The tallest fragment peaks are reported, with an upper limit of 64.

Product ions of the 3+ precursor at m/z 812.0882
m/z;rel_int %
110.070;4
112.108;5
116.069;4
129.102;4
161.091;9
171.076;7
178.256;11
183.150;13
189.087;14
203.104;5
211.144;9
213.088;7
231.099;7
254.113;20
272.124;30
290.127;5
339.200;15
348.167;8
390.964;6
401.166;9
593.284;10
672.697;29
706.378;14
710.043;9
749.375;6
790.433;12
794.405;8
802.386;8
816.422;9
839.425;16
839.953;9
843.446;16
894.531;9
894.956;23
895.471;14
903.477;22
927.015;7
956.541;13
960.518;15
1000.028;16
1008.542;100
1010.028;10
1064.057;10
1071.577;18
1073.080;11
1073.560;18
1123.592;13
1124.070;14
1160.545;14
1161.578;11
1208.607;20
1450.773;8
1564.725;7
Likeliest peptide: STTEPIQLNNKHDLHLRPGTY, probability 99%
Theoretical neutral mass: 2433.2401 Da
Backbone bonds with an ion: 10 of 20
Residues whose order the peaks leave open: S1-T2, P5-I6, Q7-N9, N10-K11, L16-Y21
Interpreted peaks: 110.07 -> imm. H | 161.09 -> a2 | 171.08 -> b2-H2O | 183.15 -> PI-CO internal | 189.09 -> b2 | 203.10 -> TT internal | 211.14 -> PI internal | 213.09 -> TE-H2O internal | 231.10 -> TE internal | 272.12 -> b3-H2O | 401.17 -> b4-H2O | 706.38 -> y6 | 843.45 -> y7 | 894.96 -> y15-NH3^2 | 903.48 -> y15^2 | 956.54 -> y8 | 1000.03 -> y17-NH3^2 | 1008.54 -> y17^2 | 1064.06 -> y18-H2O^2 | 1071.58 -> y9 | 1073.08 -> y18^2 | 1123.59 -> y19^2 | 1208.61 -> y10 | 1450.77 -> y12

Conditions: Conditions of this sample: organism: Saccharomyces cerevisiae. Digestion of the proteins employed trypsin. Ions fragmented via HCD.